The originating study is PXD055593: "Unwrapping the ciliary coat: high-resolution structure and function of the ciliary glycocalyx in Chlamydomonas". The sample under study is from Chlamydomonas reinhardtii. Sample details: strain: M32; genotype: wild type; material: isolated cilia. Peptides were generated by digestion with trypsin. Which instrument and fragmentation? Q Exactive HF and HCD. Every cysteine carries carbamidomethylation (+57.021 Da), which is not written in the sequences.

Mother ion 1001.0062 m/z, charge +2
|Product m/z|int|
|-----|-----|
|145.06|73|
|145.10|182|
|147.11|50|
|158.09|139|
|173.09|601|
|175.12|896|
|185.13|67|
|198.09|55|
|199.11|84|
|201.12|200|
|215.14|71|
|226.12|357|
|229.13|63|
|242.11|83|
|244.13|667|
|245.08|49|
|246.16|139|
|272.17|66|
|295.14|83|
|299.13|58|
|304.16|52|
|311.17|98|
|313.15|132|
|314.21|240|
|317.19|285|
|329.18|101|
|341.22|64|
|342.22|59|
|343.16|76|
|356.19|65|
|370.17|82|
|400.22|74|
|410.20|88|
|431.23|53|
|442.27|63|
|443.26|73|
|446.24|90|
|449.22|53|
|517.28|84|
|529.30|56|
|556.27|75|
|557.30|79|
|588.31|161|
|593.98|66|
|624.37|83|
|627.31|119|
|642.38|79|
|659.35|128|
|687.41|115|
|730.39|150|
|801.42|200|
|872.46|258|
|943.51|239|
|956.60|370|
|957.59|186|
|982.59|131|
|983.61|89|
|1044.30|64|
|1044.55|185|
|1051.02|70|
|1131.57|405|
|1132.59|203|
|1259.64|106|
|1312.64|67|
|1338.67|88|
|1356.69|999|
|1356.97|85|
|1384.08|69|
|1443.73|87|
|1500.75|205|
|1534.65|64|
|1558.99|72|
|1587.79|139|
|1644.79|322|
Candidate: TAALGSGSPQSTAAAAAAAEAAR, 99%
Error: +2.8 ppm | Matched intensity: 69% | Protein: Uncharacterized protein (CHLRE_10g458600v5, A0A2K3DBQ1) | Measured neutral mass: 1999.998 Da | Order not fixed by the main ion series: T1-A2
Fragment annotation: [(1356.69, "y15"), (175.12, "y1"), (244.13, "b3"), (173.09, "b2"), (1131.57, "y13"), (226.12, "b3-18"), (1644.79, "y19"), (317.19, "y3"), (872.46, "y10"), (943.51, "y11"), (1500.75, "y17"), (801.42, "y9"), (1044.55, "y12"), (145.10, "a2"), (588.31, "y6"), (730.39, "y8"), (1587.79, "y18"), (246.16, "y2"), (158.09, "y1-17"), (313.15, "internal SPQ"), (659.35, "y7"), (627.31, "b8-18"), (1259.64, "y14"), (329.18, "internal ALGS"), (446.24, "y4"), (1338.67, "y15-18"), (1443.73, "y16"), (517.28, "y5"), (242.11, "internal GSP"), (295.14, "internal SPQ-18"), (370.17, "internal GSPQ"), (343.16, "internal AAAE"), (556.27, "internal PQSTAA"), (145.06, "internal GS"), (185.13, "internal AL"), (229.13, "y2-17")]